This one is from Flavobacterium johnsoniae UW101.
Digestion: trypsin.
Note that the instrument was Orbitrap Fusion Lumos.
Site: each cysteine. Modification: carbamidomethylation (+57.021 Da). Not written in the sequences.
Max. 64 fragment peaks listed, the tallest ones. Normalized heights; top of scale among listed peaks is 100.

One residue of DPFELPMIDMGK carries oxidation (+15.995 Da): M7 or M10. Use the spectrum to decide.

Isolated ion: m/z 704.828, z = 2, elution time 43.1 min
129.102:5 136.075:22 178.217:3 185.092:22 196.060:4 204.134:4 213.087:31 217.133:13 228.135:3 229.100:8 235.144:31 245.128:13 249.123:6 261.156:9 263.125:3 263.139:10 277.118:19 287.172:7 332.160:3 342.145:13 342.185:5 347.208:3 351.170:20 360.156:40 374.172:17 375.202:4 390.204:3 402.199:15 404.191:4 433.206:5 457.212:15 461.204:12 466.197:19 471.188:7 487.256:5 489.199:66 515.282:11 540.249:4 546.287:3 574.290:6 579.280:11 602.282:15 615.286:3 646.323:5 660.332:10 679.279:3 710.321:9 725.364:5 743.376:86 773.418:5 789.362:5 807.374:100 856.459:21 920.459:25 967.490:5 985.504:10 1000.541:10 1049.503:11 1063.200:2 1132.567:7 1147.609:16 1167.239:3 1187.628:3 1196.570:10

y3 at 351.170, y4 at 466.197 and y5 at 579.280 will fit M10 but will not fit M7. M10 carries the modification: DPFELPMIDM(ox)GK.

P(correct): 0.99
Annotated peaks: 204.134 y2, 351.170 y3, 466.197 y4, 579.280 y5, 710.321 y6, 807.374 y7, 404.191 y7^2+, 920.459 y8, 1049.503 y9, 1196.570 y10, 213.087 b2, 360.156 b3, 489.199 b4, 602.282 b5, 129.102 y1-H2O, 287.172 y3-CH4SO, 402.199 y4-CH4SO, 515.282 y5-CH4SO, 646.323 y6-CH4SO, 743.376 y7-CH4SO, 789.362 y7-H2O, 856.459 y8-CH4SO, 985.504 y9-CH4SO, 1132.567 y10-CH4SO, 342.145 b3-H2O, 471.188 b4-H2O, 185.092 a2, 332.160 a3, 461.204 a4, 574.290 a5, 217.133 int(PF-CO), 229.100 int(PM), 245.128 int(PF), 249.123 int(FE-CO), 277.118 int(FE), 342.185 int(LPM), 374.172 int(PFE), 390.204 int(FEL), 457.212 int(PMID), 487.256 int(PFEL)
Probably mixed in: YVFGGLINLGDNK, charge 2, m/z 705.37; its peaks: 261.156 y2, 263.139 b2, 433.206 y4, 546.287 y5, 660.332 y6, 773.418 y7, 1000.541 y10, 1147.609 y11